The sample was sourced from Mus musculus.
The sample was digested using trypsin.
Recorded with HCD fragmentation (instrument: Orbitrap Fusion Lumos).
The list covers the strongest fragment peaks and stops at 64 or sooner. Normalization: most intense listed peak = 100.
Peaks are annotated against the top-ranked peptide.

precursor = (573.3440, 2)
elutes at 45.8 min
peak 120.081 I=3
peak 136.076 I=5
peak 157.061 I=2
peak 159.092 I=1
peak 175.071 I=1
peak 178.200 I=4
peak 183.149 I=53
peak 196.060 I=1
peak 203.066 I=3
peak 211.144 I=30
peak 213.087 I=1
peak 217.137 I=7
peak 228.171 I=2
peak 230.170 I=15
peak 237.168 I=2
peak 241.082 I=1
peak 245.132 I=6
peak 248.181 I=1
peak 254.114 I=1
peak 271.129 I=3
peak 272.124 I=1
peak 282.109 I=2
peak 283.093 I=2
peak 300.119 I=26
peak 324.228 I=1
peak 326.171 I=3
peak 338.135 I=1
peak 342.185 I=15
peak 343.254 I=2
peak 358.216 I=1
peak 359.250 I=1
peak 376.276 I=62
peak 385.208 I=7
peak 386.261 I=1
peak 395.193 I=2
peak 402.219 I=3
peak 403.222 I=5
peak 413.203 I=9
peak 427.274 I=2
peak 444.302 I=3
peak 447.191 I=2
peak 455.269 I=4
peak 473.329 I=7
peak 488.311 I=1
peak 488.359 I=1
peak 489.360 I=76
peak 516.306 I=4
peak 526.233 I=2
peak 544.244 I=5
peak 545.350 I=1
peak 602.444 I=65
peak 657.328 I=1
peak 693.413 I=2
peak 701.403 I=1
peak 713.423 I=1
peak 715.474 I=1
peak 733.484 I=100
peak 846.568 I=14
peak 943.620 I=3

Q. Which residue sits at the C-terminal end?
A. Residue: lysine (K).

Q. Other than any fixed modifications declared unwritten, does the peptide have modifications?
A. Yes, this peptide has a TMT 6/10/11-plex tag on K8.

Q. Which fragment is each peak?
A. 376.28 y1+ +K[TMT6plex], 489.36 y2+ +L, 602.44 y3+ +L, 733.48 y4+ +M, 846.57 y5+ +I, 943.62 y6+ +P, 203.07 b2+ +SD, 300.12 b3+ +P, 413.20 b4+ +I, 544.24 b5+ +M, 657.33 b6+ +L, 359.25 y1-NH3+, 715.47 y4-H2O+, 282.11 b3-H2O+, 395.19 b4-H2O+, 526.23 b5-H2O+, 175.07 a2+, 272.12 a3+, 385.21 a4+, 183.15 int(PI-CO), 211.14 int(PI), 213.09 int(DP), 217.14 int(IM-CO), 245.13 int(IM), 326.17 int(DPI), 342.19 int(PIM), 358.22 int(IML), 455.27 int(PIML), 230.17 tag ion

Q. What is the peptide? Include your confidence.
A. SDPIMLLK[TMT6plex] 99%

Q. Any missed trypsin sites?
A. It has none.

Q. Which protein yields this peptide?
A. Pyruvate dehydrogenase E1 component subunit alpha, somatic form, mitochondrial (Pdha1, P35486), residues 314 to 321.

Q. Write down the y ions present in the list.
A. y1, y2, y3, y4, y5 and y6.